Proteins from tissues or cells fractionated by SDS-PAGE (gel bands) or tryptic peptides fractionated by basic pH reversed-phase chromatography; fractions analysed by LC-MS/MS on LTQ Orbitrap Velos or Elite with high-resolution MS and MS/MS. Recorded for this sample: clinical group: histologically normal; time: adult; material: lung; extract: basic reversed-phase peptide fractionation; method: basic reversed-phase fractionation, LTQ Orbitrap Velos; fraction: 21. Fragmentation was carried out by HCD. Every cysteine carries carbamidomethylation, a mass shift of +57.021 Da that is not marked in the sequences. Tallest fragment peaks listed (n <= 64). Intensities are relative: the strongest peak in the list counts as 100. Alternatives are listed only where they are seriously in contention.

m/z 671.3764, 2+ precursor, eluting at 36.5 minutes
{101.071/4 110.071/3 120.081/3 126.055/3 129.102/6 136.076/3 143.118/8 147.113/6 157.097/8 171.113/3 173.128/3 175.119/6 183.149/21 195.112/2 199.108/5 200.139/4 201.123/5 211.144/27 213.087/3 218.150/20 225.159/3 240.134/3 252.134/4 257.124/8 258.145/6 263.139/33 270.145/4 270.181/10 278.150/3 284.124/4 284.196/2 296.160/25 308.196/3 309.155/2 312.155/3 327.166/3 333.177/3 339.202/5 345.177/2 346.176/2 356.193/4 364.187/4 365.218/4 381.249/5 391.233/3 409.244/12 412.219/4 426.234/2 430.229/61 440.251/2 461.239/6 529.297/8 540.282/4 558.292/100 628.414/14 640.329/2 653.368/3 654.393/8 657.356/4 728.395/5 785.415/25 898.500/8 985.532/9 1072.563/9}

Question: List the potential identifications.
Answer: VGLSSLGAQVPDAK (firm, 99%)

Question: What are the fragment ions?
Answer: 430.229 y4 | 785.415 y8 | 218.150 y2 | 270.181 b3 | 1072.563 y11 | 985.532 y10 | 157.097 b2 | 898.500 y9 | 257.124 internal GAQ | 529.297 y5 | 258.145 internal GLS | 147.113 y1 | 129.102 a2 | 201.123 y2-NH3 | 728.395 y7 | 339.202 b4-H2O | 657.356 y6 | 412.219 y4-H2O | 200.139 y2-H2O | 284.124 internal PDA | 356.193 internal GAQV | 101.071 Imm-Q | 240.134 internal GLS-H2O | 312.155 internal VPD | 333.177 y3 | 426.234 b5-H2O | 345.177 internal GLSS | 640.329 y6-NH3

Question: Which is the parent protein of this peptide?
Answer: Dolichyl-diphosphooligosaccharide--protein glycosyltransferase subunit 2 (RPN2, P04844), residues 56 to 69.

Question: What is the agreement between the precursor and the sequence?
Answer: Using the theoretical m/z of 671.3723, one obtains an error of +6.2 ppm.

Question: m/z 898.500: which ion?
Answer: The peak at m/z 898.500 belongs to y9, i.e. the last 9 residues (LGAQVPDAK), charge 1+.

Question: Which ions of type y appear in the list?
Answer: y1, y2, y3, y4, y5, y6, y7, y8, y9, y10 and y11.